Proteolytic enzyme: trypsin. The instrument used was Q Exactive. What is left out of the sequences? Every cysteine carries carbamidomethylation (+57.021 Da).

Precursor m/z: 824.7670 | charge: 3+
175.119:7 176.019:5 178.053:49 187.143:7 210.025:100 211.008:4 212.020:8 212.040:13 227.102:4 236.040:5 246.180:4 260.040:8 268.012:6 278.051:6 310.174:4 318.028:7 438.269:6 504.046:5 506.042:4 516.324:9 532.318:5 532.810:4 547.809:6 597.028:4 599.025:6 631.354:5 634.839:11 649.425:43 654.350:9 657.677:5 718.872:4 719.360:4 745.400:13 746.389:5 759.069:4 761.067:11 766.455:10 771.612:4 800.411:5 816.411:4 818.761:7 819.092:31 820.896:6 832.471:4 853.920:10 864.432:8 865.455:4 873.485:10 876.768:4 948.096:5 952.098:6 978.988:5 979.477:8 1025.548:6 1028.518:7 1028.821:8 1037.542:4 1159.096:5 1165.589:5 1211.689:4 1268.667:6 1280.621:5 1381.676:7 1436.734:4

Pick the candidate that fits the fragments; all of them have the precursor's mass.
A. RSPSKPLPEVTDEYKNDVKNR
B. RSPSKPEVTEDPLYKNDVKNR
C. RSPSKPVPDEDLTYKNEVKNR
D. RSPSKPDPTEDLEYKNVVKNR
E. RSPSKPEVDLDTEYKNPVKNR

Result: A, RSPSKPLPEVTDEYKNDVKNR. The matched b and y ions number 16 for A, 10 for B, 4 for C, 5 for D and 4 for E.

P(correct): 99%
What each peak is: 175.12 (y1 +R); 516.32 (y4 +VKN); 631.35 (y5 +D); 745.40 (y6 +N); 873.49 (y7 +K); 1165.59 (y9 +EY); 1280.62 (y10 +D); 1381.68 (y11 +T); 853.92 (y14++ +PEV); 766.46 (b7); 654.35 (b12++); 1436.73 (b13 +E); 718.87 (b13++); 800.41 (b14++ +Y); 978.99 (b17++ +KND); 1028.52 (b18++ +V); 818.76 (p-H2O+++); 819.09 (p-NH3+++)